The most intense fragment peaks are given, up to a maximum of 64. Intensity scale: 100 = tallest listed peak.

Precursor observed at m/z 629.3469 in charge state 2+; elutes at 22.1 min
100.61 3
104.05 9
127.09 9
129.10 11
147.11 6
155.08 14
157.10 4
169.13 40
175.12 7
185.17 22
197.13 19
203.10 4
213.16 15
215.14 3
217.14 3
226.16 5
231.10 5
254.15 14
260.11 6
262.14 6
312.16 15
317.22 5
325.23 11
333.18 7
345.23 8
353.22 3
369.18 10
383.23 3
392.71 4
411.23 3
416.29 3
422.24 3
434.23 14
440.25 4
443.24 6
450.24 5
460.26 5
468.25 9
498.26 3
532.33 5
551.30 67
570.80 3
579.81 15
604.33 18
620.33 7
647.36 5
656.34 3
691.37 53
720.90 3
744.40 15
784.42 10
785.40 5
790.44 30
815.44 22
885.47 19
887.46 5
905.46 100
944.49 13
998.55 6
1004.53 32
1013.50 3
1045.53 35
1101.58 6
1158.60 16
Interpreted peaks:
- internal GP-CO, 127.09
- a2, 129.10
- y1, 147.11
- internal GP, 155.08
- b2, 157.10
- internal PV-CO, 169.13
- internal PV, 197.13
- internal LT, 215.14
- a3, 226.16
- b3, 254.15
- y2, 262.14
- internal PVD, 312.16
- a4, 325.23
- y3, 333.18
- b4, 353.22
- internal GPVD, 369.18
- internal PVDV, 411.23
- y4, 434.23
- a5, 440.25
- b5-H2O, 450.24
- b5, 468.25
- internal PVDVS, 498.26
- y11²⁺, 551.30
- y12-H2O²⁺, 570.80
- y12²⁺, 579.81
- y6, 604.33
- parent-H2O²⁺, 620.33
- y7, 691.37
- y8, 790.44
- y9-H2O, 887.46
- y9, 905.46
- y10, 1004.53
- y11, 1101.58
- y12, 1158.60
Candidates:
- VGPVDVSGLTADK (90%)
Formula: C54H92N14O20
Monoisotopic mass: 1256.6612 Da
Error: +14.3 ppm
Matched intensity: 69%
Cleavages seen: 11 of 12
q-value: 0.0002
Protein match: YbbR protein (DEACI_1003, A0A8S0X3T2)
Organism: Acididesulfobacillus acetoxydans
Measured neutral mass: 1256.679 Da

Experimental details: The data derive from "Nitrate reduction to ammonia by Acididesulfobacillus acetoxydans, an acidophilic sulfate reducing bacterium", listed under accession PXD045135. Organism: Acididesulfobacillus acetoxydans. Conditions of this sample: strain: DSM 29876; material: cells; medium: anoxic basal medium with glycerol and yeast extract; time: mid-exponential phase; treatment: nitrate as electron acceptor (20 mM nitrate). Cleaved with trypsin. For these measurements the instrument was Orbitrap Exploris 480 and fragmentation was done by HCD.